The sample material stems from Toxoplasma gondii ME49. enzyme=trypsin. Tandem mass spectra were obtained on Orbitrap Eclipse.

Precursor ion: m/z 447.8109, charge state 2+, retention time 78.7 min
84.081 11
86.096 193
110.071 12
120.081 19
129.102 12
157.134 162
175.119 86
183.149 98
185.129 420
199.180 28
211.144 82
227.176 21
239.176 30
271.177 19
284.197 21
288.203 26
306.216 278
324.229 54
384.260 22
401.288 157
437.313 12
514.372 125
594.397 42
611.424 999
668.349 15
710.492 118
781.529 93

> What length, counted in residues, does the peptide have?
Peptide length = 8 residues.

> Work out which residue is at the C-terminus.
R, arginine.

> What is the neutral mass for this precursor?
893.607 Da, the result of (m/z minus 1.00728) times 2.

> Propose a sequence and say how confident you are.
VALPLILR
Confidence: 98%
Next best: -

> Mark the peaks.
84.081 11 ?
86.096 193 Imm-L/I
110.071 12 ?
120.081 19 ?
129.102 12 ?
157.134 162 int(AL-CO)
175.119 86 y1
183.149 98 int(LP-CO)
185.129 420 int(AL)
199.180 28 int(LI-CO)
211.144 82 int(LP)
227.176 21 int(LI)
239.176 30 ?
271.177 19 y2-NH3
284.197 21 b3
288.203 26 y2
306.216 278 y5++
324.229 54 int(LPL)
384.260 22 y3-NH3
401.288 157 y3
437.313 12 int(LPLI)
514.372 125 y4
594.397 42 y5-NH3
611.424 999 y5
668.349 15 ?
710.492 118 ?
781.529 93 ?

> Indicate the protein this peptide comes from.
SWI2/SNF2-containing protein RAD26 (RAD26, S8F842), residues 933 to 940.

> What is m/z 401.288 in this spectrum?
m/z 401.288 represents y3, namely the last 3 residues (ILR), charge 1+.

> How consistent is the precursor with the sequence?
Computed m/z 447.8104, giving +1.1 ppm error.